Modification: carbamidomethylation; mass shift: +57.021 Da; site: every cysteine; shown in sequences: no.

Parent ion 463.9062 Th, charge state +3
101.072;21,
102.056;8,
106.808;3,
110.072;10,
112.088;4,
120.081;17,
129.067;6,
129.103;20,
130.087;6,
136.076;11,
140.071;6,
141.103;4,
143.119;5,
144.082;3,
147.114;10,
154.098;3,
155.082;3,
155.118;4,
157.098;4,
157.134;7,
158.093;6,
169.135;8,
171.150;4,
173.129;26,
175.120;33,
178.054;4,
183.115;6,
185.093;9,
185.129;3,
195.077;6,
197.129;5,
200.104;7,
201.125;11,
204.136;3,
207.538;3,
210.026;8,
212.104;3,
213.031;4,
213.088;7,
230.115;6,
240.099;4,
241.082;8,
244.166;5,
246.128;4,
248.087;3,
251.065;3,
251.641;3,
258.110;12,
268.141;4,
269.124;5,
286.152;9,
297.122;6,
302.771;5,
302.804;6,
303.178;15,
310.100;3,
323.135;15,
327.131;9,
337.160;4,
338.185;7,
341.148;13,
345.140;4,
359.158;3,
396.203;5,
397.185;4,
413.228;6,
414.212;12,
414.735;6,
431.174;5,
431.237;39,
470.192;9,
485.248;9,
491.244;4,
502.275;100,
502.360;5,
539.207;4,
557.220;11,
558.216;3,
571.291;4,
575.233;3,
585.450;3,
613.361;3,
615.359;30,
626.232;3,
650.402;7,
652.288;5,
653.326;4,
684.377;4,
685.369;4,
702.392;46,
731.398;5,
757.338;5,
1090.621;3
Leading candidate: ETQESLSLAQQR
Reliability: 98%
Not ruled out: -
Modifications: none
Elemental formula: C56H96N18O23
Explained intensity: 61%
Cleavages seen: 8 of 11
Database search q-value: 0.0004
Precursor neutral mass: 1388.697 Da
What each peak is: 101.072 immonium Q, 102.056 a1, 112.088 immonium R-NH3, 157.134 LA-CO internal, 158.093 y1-NH3, 173.129 SL-CO internal, 175.120 y1, 183.115 SL-H2O internal, 185.129 LA internal, 200.104 AQ internal, 201.125 SL internal, 212.104 TQ-H2O internal, 213.088 b2-H2O, 230.115 TQ internal, 240.099 QE-H2O internal, 251.641 y4²⁺, 258.110 QE internal, 286.152 y2-NH3, 303.178 y2, 327.131 QES-H2O internal, 341.148 b3-H2O, 345.140 QES internal, 359.158 b3, 413.228 y3-H2O, 414.212 y3-NH3, 431.237 y3, 470.192 b4-H2O, 485.248 y4-NH3, 502.275 y4, 557.220 b5-H2O, 575.233 b5, 615.359 y5, 684.377 y6-H2O, 685.369 y6-NH3, 702.392 y6, 757.338 b7-H2O

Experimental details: The study covers Mus musculus and Rattus norvegicus. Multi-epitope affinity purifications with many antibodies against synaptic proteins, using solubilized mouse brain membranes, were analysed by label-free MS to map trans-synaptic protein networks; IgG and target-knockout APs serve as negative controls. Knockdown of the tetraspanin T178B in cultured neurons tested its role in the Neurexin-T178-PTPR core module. enzyme=trypsin. Fragmentation: HCD.